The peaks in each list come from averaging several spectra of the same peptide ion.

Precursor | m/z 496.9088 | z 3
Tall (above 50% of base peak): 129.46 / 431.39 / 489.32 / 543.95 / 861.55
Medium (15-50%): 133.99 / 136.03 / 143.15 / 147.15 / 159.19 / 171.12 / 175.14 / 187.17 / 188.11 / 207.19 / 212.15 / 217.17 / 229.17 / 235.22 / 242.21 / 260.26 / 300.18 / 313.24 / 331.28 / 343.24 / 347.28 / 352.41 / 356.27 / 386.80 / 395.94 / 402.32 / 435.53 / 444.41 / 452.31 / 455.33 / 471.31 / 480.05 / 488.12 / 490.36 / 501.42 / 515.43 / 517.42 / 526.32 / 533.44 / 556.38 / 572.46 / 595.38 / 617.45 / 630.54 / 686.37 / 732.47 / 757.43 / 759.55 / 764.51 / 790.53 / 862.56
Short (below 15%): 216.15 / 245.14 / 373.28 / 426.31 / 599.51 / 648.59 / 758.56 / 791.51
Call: SMHVAC(+57.02)AC(+57.02)AVAALK
Est. probability: 0.99
Mods: carbamidomethylation on C6 and carbamidomethylation on C8; Calculated mass: 1487.7047 Da; Matched intensity: 23%; Protein match: Indole-3-acetaldehyde oxidase (AO2, O23888); Residues: 818-831; Species: Zea mays
Peak assignments: 572.46 y6 | 501.42 y5 | 147.15 y1 | 402.32 y4 | 242.21 y2-H2O | 356.27 b3 | 455.33 b4 | 732.47 y7 | 526.32 b5 | 260.26 y2 | 331.28 y3 | 313.24 y3-H2O | 686.37 b6 | 757.43 b7

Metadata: The sample was obtained from Zea mays. The peptide ions were fragmented by HCD. Fragment masses are of low resolution, good to about 0.5 m/z.